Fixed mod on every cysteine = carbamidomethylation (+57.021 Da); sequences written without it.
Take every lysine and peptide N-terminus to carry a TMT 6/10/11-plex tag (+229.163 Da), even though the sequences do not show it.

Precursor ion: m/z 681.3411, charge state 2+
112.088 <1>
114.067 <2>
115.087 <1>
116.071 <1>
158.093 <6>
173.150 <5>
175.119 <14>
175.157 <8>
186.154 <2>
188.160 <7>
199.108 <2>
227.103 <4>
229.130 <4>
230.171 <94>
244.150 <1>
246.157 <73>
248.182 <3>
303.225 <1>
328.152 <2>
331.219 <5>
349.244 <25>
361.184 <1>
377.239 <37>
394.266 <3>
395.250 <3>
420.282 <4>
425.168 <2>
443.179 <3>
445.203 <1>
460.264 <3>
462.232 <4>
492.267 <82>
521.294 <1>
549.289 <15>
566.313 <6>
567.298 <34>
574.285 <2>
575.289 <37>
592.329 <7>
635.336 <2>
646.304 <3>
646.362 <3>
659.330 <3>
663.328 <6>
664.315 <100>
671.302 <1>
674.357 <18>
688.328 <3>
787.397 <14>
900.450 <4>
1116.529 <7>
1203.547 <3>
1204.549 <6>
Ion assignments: 230.171 (tag ion), 246.157 (y2), 575.289 (b3), 674.357 (b4), 787.397 (y7), 175.119 (y1), 1116.529 (b8), 158.093 (y1-NH3), 331.219 (b1), 229.130 (y2-NH3), 900.450 (b6), 462.232 (y4), 688.328 (y6), 460.264 (b2), 443.179 (int(PETD)), 646.362 (a4), 328.152 (int(PET)), 671.302 (y6-NH3), 112.088 (imm. R-NH3), 361.184 (y3), 303.225 (a1), 445.203 (y4-NH3)
Ranking: {"TEDVPETDAR": "99%"}
Elemental formula: C53[13C]4H93N14[15N]O23; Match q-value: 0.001; Species: Mus musculus; Peptide ends: one end was not made by the enzyme

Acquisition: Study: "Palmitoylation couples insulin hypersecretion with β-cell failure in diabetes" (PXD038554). The sample originates from Mus musculus. Islet lysates blocked with MMTS, palmitoylated proteins captured on thiopropyl-sepharose with hydroxylamine cleavage (acyl-RAC), trypsin digested, TMT10plex labelled, nano-LC-MS/MS on Q Exactive HF. Sample details: material: pancreatic islets; extract: acyl-RAC palmitoylated protein enrichment. Protease: trypsin. Analysis was carried out on Q Exactive HF.